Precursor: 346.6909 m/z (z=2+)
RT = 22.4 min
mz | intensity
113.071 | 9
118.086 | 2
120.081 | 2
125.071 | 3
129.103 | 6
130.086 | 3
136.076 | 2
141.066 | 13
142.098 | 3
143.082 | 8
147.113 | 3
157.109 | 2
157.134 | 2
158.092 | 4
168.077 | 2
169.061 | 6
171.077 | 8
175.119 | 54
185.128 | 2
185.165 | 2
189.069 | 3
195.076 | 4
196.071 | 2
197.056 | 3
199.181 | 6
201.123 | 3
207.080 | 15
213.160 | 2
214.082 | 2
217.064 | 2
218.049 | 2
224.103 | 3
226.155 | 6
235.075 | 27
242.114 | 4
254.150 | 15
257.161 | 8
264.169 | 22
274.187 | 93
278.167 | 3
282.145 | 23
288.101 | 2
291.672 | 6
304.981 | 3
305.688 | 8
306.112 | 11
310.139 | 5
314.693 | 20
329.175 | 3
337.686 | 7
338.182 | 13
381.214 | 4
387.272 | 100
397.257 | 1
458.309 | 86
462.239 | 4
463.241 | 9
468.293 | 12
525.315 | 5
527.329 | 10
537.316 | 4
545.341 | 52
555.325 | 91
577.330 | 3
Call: M[Oxidation]SALVR
Confidence: likely
Also possible: M[Oxidation]SAIVR (unlikely)
Leucine and isoleucine cannot be told apart here.
Labelled peaks for the first candidate: 157.11 y(1)-H2O, 157.13 int AL-CO, 158.09 y(1)-NH3, 171.08 b(2)-CH4SO, 175.12 y(1), 185.13 int AL, 185.17 int LV-CO, 207.08 a(2), 213.16 int LV, 217.06 b(2)-H2O, 235.08 b(2), 242.11 b(3)-CH4SO, 257.16 y(2)-NH3, 264.17 y(5)-H2O²⁺, 274.19 y(2), 288.10 b(3)-H2O, 306.11 b(3), 314.69 parent-CH4SO²⁺, 337.69 parent-H2O²⁺, 338.18 parent-NH3²⁺, 387.27 y(3), 458.31 y(4), 527.33 y(5)-H2O, 545.34 y(5)

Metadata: Species: Homo sapiens. Digested with trypsin. Ion dissociation was performed by HCD.